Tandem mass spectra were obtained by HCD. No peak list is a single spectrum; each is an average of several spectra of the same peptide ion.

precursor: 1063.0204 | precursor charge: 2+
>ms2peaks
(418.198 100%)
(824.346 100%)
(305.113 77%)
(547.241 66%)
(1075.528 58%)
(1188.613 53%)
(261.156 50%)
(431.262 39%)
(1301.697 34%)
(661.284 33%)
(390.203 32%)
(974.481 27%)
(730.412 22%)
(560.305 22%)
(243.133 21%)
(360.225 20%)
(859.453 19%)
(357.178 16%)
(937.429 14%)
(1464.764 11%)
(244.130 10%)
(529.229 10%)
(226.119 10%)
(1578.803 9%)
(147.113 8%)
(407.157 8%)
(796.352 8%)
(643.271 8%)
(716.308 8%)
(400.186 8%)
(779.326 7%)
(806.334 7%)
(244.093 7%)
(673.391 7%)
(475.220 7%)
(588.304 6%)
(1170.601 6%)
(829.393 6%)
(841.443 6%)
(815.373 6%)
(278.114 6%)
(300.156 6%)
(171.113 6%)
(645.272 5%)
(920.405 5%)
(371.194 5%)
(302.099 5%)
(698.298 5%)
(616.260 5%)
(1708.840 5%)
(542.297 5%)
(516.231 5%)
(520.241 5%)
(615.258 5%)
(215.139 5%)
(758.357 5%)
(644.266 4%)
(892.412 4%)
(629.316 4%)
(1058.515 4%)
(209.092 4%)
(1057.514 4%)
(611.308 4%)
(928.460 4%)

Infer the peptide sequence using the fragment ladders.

A neutral mass of 2124.026 Da follows from the precursor at m/z 1063.0204 with charge 2+.

y ladder, read from the C-terminal end, beginning with water plus a proton (19.018):
y1 147.113: +128.095 = K
y2 261.156: +114.043 = N
y3 360.225: +99.069 = V
y4 431.262: +71.037 = A
y5 560.305: +129.043 = E
y6 673.391: +113.086 = L/I
y7 730.412: +57.021 = G
y8 859.453: +129.041 = E
y9 974.481: +115.028 = D
y10 1075.528: +101.047 = T
y11 1188.613: +113.085 = L/I
y12 1301.697: +113.084 = L/I
y13 1464.764: +163.067 = Y
y14 1578.803: +114.039 = N
Final y -> MH+: 546.23 = residues left unassigned

b ladder from the N-terminus, baseline proton = 1.007:
b(n) 305.113: +304.106 = residues left unassigned
b(n) 418.198: +113.085 = L/I
b(n) 547.241: +129.043 = E
b(n) 661.284: +114.043 = N
b(n) 824.346: +163.062 = Y
b(n) 937.429: +113.083 = L/I

That gives [gap 304.106]LENYLLTDEGLEAVNK; these steps do not settle the rest. L stands for leucine or isoleucine, which have the same mass.

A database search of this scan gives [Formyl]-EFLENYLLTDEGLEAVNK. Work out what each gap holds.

The gap of 304.106 is [Formyl]-EF, calculated 304.106.
Its calculated mass is 2124.026 Da, and the precursor gives 2124.026.

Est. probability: 0.99
Ion assignments:
- y1, 147.113
- y2, 261.156
- y3, 360.225
- y4, 431.262
- y5, 560.305
- y6, 673.391
- y7, 730.412
- y8, 859.453
- y9, 974.481
- y10, 1075.528
- y11, 1188.613
- y12, 1301.697
- y13, 1464.764
- y14, 1578.803
- b2, 305.113
- b3, 418.198
- b4, 547.241
- b5, 661.284
- b6, 824.346
- b7, 937.429
- y2-17, 244.130
- y5-18, 542.297
- y8-18, 841.443
- y10-18, 1057.514
- y11-18, 1170.601
- b3-18, 400.186
- b4-18, 529.229
- b5-18, 643.271
- b6-18, 806.334
- b7-17, 920.405
- a3, 390.203
- a6, 796.352
- internal GL, 171.113
- internal LT, 215.139
- internal LE, 243.133
- internal EN, 244.093
- internal NY, 278.114
- internal EGL, 300.156
- internal DEG, 302.099
- internal LEN, 357.178
- internal GLEA, 371.194
- internal ENY, 407.157
- internal LENY, 520.241
- b5-18 M+1, 644.266
- y10-18 M+1, 1058.515